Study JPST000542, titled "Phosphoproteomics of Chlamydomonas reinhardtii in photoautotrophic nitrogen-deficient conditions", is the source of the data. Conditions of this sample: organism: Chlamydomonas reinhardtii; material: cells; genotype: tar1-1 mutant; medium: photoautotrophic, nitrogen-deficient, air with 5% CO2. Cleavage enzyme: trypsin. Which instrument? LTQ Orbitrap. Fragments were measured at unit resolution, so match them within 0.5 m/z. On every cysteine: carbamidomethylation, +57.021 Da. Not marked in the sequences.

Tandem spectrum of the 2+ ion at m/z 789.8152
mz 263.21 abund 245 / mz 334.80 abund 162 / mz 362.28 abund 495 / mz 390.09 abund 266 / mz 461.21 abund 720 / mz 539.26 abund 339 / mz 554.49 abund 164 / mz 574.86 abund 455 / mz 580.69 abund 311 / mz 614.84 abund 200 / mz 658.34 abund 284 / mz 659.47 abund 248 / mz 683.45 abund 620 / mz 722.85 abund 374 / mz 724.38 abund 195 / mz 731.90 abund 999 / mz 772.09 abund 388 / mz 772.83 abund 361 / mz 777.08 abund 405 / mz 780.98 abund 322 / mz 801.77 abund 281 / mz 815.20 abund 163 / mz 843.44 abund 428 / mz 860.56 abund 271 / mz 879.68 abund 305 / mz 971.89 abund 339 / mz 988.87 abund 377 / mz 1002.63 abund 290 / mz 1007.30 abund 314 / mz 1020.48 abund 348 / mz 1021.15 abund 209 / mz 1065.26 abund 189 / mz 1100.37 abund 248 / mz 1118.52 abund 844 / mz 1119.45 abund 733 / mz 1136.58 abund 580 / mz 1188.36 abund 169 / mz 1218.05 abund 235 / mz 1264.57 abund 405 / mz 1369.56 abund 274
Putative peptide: DM(ox)VVSTQTEEKS(ph)E
ID confidence: 0.98
Modified residues: oxidation on M2 and phosphorylation on S12; Molecular formula: C59H100N15O31PS; Precursor mass error: -0.6 ppm; Bond coverage: 6 of 12; Measured neutral mass: 1577.616 Da
Fragment assignments: y9 = 1118.52, b2 = 263.21, b3 = 362.28, b4 = 461.21, b9 = 1007.30, b10 = 1136.58, b11 = 1264.57, y9-H3PO4 = 1020.48, y9-H2O = 1100.37, y12-H3PO4++ = 683.45, b8-H2O = 860.56, prec-H2O++ = 780.98, y9 iso1 = 1119.45